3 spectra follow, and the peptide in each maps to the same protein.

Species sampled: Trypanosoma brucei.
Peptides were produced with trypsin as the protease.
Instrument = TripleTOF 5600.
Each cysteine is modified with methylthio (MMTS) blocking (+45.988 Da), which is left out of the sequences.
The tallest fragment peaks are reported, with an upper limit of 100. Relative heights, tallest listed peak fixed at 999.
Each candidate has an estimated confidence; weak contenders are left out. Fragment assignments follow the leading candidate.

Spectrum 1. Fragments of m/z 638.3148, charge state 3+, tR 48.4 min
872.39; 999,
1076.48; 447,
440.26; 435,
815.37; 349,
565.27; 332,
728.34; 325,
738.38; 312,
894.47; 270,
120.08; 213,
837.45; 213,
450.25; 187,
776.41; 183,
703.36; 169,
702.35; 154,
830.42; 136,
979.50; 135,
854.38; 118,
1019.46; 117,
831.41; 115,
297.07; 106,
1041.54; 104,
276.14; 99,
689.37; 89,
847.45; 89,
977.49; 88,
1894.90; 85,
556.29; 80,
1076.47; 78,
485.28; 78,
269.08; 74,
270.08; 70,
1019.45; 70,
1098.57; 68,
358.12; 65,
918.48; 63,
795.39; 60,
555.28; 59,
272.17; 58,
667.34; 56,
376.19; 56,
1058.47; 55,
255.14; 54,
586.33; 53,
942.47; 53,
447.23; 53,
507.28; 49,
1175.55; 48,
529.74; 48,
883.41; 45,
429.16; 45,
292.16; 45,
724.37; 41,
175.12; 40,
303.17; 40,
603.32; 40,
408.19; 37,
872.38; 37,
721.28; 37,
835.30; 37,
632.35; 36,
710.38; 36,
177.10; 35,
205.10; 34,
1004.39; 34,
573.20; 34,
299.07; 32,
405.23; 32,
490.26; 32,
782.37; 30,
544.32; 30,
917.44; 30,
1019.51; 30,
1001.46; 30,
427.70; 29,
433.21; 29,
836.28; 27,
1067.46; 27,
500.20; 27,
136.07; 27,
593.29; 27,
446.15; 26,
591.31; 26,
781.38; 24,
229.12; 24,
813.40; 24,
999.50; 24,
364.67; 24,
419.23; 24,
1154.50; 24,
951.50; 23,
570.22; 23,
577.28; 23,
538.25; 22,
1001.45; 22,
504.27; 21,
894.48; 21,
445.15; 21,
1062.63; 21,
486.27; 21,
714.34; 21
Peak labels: y1 +R (175.12); y2 +Q (303.17); y3 +F (450.25); y4 +D (565.27); y5 +Y (728.34); y5++ (364.67); y6 +S (815.37); y6++ (408.19); y7 +G (872.39); y8 +F (1019.46); y9 +G (1076.48); y10 +V (1175.55); b2 +YK (292.16); b5 +DLF (667.34); b6 +A (738.38); b7 +V (837.45); b7++ (419.23); b8 +G (894.47); b9 +F (1041.54); b10 +G (1098.57); b11++ +S (593.29); y3-NH3 (433.21); y7-H2O (854.38); y7-H2O++ (427.70); y8-H2O (1001.45); y9-H2O (1058.47); y9-H2O++ (529.74); GF-CO internal (177.10); GF internal (205.10); DL internal (229.12); FQ internal (276.14); DLF internal (376.19); DLFA internal (447.23); Imm-F (120.08); Imm-Y (136.07)
Sequence: YKDLFAVGFGSYDFQR
P(correct): 99%
Looks chimeric with: CFFQFDPAPR, charge 2, m/z 637.28; its peaks: y2 (272.17); b2 (297.07); y4 (440.26); y5 (555.28); y6 (702.35); y7 (830.42); y8 (977.49)

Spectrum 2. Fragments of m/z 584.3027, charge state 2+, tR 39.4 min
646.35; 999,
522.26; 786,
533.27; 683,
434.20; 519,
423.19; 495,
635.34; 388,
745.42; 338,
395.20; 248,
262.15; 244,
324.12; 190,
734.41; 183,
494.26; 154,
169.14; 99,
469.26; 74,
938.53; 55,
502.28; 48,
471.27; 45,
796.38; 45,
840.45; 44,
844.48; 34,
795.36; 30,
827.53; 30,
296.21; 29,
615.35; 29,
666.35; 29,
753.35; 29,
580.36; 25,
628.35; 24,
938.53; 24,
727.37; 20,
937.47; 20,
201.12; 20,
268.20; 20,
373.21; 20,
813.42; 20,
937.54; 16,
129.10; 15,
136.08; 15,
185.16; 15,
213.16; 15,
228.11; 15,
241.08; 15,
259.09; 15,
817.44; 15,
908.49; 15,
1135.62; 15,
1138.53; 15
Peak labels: y2 +SR (262.15); y4 +GD (434.20); y5 +V (533.27); y6 +L (646.35); y7 +V (745.42); y7++ (373.21); y8 +V (844.48); y9++ +P (471.27); b3 +[-17.0265]-QDP (324.12); b4 +V (423.19); b5 +V (522.26); b6 +L (635.34); b7 +V (734.41); y6-H2O (628.35); a4 (395.20); a5 (494.26); VL-CO internal (185.16); VL internal (213.16)
Sequence: [-17.0265]-QDPVVLVGDSR
P(correct): 99%

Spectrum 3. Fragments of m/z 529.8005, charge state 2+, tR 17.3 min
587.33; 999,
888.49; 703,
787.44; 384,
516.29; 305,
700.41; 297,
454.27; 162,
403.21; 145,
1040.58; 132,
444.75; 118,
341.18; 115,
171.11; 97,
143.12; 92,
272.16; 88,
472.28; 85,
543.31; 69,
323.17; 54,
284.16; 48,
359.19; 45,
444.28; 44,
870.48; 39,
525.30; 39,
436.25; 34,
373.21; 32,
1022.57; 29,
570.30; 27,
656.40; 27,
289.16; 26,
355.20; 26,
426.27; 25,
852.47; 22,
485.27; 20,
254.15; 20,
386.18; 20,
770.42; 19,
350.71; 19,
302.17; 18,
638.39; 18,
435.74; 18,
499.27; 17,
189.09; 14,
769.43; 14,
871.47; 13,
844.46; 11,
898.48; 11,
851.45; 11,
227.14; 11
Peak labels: y2 +NR (289.16); y3 +N (403.21); y4 +L (516.29); y5 +A (587.33); y6 +I (700.41); y6++ (350.71); y7 +S (787.44); y8 +T (888.49); y8++ (444.75); b2 +AV (171.11); b3 +T (272.16); b4 +S (359.19); b5 +I (472.28); b6 +A (543.31); b7 +L (656.40); y3-NH3 (386.18); y4-NH3 (499.27); y5-NH3 (570.30); y7-H2O (769.43); y8-H2O (870.48); y8-NH3 (871.47); y8-H2O++ (435.74); y9-H2O++ (485.27); b3-H2O (254.15); b4-H2O (341.18); b5-H2O (454.27); b6-H2O (525.30); b7-H2O (638.39); a2 (143.12); a5 (444.28); TS internal (189.09); TSI-H2O internal (284.16); TSI internal (302.17); TSIA internal (373.21)
Sequence: AVTSIALNNR
P(correct): 99%

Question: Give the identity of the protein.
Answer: Dynein intermediate chain, putative (Tb11.02.2640, Q385R8).

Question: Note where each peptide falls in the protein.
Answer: AVTSIALNNR (275-284), YKDLFAVGFGSYDFQR (285-300), QDPVVLVGDSR (591-601).

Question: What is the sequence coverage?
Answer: They cover 37 of 655 residues (6%).